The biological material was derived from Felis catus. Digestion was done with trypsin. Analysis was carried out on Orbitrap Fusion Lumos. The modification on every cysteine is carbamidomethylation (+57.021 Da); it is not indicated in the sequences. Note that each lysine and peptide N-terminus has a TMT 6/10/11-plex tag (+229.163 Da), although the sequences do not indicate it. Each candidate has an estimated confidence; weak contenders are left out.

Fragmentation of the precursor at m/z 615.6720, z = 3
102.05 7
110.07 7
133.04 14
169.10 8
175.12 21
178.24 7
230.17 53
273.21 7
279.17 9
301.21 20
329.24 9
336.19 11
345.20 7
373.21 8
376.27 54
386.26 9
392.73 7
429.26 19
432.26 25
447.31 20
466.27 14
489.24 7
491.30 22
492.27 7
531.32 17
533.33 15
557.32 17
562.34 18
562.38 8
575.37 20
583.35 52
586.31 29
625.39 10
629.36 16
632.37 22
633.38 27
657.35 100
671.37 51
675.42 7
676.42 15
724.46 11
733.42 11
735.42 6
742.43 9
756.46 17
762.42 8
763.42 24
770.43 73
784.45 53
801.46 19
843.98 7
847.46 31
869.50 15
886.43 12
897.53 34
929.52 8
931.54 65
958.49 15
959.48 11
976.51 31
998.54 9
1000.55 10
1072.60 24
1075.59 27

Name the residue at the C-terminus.
Arginine (R)

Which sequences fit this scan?
ANGGGALVENTTVGISR [0.99]

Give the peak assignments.
102.05 imm E, 175.12 y1, 230.17 tag ion, 273.21 a1, 301.21 b1, 432.26 y4, 531.32 y5, 586.31 b5, 629.36 a6, 632.37 y6, 657.35 b6, 733.42 y7, 742.43 a7, 770.43 b7, 847.46 y8, 869.50 b8, 958.49 y9-18, 959.48 y9-17, 976.51 y9, 998.54 b9

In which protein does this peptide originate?
N-acetyltaurine hydrolase (PTER, A0ABI7YS32), residues 104 to 120.

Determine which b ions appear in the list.
b1, b5, b6, b7, b8 and b9.